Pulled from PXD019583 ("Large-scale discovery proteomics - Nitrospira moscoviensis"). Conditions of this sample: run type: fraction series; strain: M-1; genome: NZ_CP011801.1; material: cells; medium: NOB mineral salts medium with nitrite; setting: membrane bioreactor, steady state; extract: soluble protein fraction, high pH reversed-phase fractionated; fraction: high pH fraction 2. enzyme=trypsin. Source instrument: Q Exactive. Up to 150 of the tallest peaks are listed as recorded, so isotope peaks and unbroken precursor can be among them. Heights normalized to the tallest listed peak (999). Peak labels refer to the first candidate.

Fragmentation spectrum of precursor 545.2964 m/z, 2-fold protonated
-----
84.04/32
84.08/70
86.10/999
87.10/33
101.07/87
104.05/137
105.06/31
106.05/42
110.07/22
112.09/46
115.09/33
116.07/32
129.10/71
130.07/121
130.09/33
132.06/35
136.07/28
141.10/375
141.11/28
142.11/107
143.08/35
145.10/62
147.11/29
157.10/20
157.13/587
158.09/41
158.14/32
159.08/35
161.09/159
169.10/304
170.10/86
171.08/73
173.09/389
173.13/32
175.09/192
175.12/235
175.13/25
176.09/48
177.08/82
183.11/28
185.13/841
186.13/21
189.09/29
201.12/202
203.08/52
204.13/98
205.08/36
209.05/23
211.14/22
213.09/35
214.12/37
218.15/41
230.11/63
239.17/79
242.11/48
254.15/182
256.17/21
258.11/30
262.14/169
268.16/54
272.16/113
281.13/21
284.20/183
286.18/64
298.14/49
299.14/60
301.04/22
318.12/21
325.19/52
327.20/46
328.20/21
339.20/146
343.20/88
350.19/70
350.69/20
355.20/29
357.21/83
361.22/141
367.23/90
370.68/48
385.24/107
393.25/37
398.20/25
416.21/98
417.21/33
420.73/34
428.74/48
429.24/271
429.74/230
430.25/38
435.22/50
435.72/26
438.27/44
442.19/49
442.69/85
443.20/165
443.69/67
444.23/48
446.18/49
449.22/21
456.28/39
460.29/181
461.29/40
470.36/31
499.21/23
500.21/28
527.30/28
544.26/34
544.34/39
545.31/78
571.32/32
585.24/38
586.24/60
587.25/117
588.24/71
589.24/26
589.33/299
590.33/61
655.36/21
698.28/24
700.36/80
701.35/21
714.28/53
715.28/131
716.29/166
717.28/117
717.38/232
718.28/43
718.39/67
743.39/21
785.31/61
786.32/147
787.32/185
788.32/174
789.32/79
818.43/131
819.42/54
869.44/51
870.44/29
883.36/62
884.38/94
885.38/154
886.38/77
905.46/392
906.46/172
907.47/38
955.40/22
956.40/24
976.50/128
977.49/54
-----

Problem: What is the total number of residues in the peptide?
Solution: Number of residues: 10.

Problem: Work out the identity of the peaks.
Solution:
m/z 86.10: imm. L/I
m/z 185.13: b2
m/z 157.13: a2
m/z 905.46: y8
m/z 589.33: y5
m/z 175.12: y1
m/z 717.38: y6
m/z 254.15: b3-H2O
m/z 460.29: y4
m/z 906.46: y8 M+1
m/z 161.09: ST-CO internal
m/z 361.22: y3
m/z 818.43: y7
m/z 976.50: y9
m/z 272.16: b3
m/z 101.07: imm. Q
m/z 700.36: y6-NH3
m/z 171.08: ST-H2O internal
m/z 350.19: y6-H2O²⁺
m/z 718.39: y6 M+1
m/z 286.18: VVS internal
m/z 230.11: TQ internal
m/z 590.33: y5 M+1
m/z 268.16: VVS-H2O internal
m/z 446.18: STQE internal
m/z 444.23: y8-H2O²⁺
m/z 112.09: imm. R-NH3
m/z 158.09: y1-NH3
m/z 461.29: y4 M+1
m/z 907.47: y8 M+2
m/z 159.08: AS internal
m/z 87.10: imm. L/I M+1
m/z 158.14: a2 M+1
m/z 84.04: imm. E-H2O
m/z 571.32: y5-H2O
m/z 258.11: QE internal
m/z 355.20: b4-H2O
m/z 189.09: ST internal
m/z 186.13: b2 M+1
m/z 350.69: y6-H2O²⁺ M+1

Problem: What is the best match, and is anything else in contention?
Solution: LASTQEVVSR
Certainty: 99%
Runners-up: nothing close